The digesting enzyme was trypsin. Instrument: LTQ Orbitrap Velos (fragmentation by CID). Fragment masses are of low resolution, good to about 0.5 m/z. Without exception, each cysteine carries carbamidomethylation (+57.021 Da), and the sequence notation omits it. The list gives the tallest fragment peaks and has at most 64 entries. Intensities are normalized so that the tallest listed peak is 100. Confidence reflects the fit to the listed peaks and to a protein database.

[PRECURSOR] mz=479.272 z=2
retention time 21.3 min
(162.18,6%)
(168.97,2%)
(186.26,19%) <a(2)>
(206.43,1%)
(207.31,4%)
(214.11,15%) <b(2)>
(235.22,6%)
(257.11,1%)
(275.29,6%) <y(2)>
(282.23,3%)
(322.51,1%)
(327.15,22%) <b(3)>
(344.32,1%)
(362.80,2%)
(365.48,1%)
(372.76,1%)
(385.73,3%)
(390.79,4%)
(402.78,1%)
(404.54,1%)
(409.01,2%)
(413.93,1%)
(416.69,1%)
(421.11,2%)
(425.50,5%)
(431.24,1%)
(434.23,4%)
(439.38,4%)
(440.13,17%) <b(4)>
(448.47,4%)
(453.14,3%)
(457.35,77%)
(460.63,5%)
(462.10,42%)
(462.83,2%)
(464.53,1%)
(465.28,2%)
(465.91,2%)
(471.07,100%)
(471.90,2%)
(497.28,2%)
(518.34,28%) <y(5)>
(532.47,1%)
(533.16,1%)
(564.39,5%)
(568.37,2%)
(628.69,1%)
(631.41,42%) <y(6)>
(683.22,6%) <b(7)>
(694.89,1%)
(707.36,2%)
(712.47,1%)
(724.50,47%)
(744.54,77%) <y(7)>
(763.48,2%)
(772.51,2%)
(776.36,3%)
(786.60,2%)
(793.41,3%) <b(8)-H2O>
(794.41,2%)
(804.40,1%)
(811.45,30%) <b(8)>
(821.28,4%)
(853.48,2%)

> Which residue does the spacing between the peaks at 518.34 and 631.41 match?
The difference is 113.07, which corresponds to leucine or isoleucine (L/I), residue mass 113.08.

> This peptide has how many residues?
Length: 9 residues.

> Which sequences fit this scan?
NVIIGADQK
Assignment confidence: 0.99

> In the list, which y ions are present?
y2, y5, y6 and y7.

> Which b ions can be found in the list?
b2, b3, b4, b7 and b8.